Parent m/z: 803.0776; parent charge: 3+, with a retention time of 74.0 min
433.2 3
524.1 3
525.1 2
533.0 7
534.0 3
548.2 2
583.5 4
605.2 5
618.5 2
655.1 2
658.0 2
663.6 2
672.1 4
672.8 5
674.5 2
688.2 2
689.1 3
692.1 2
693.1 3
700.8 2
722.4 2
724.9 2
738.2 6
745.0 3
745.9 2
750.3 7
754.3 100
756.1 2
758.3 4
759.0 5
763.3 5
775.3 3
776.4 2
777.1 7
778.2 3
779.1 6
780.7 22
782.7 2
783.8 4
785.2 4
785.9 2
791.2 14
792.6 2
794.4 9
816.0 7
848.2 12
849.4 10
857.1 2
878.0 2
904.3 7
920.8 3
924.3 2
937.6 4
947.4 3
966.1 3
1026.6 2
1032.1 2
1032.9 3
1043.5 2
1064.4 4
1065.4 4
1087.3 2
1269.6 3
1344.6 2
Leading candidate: [+229.1629]-SPS[+79.9663]PVAPSPLTPTSSSGDGK[+229.1629] 75%; else [+229.1629]-S[+79.9663]PSPVAPSPLTPTSSSGDGK[+229.1629] 25%
Localization is not certain.
Interpreted peaks (best match):
433.2 3 y2
524.1 3 ?
525.1 2 ?
533.0 7 ?
534.0 3 ?
548.2 2 y3
583.5 4 ?
605.2 5 y4
618.5 2 ?
655.1 2 ?
658.0 2 ?
663.6 2 ?
672.1 4 ?
672.8 5 ?
674.5 2 ?
688.2 2 y12^2
689.1 3 ?
692.1 2 ?
693.1 3 ?
700.8 2 ?
722.4 2 b13-H3PO4^2
724.9 2 ?
738.2 6 ?
745.0 3 ?
745.9 2 ?
750.3 7 b6-H3PO4
754.3 100 ?
756.1 2 ?
758.3 4 ?
759.0 5 ?
763.3 5 ?
775.3 3 ?
776.4 2 ?
777.1 7 b5
778.2 3 b5+i
779.1 6 ?
780.7 22 y14^2
782.7 2 ?
783.8 4 ?
785.2 4 ?
785.9 2 ?
791.2 14 ?
792.6 2 ?
794.4 9 ?
816.0 7 ?
848.2 12 b6
849.4 10 ?
857.1 2 ?
878.0 2 ?
904.3 7 ?
920.8 3 ?
924.3 2 ?
937.6 4 ?
947.4 3 ?
966.1 3 ?
1026.6 2 ?
1032.1 2 ?
1032.9 3 ?
1043.5 2 ?
1064.4 4 y9
1065.4 4 ?
1087.3 2 ?
1269.6 3 ?
1344.6 2 ?

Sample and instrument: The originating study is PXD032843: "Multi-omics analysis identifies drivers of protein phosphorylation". Material from Mus musculus was analysed. Sample conditions: strain: Collaborative Cross strains (mixed in multiplex); material: liver; treatment: fasted 6 hours; extract: Fe-NTA phosphopeptide enrichment; multiplexed samples: male and female mice of 58 Collaborative Cross strains plus pooled reference. The proteins had been digested by trypsin. The spectra were recorded with CID fragmentation. Fragment m/z values are accurate only to about 0.5.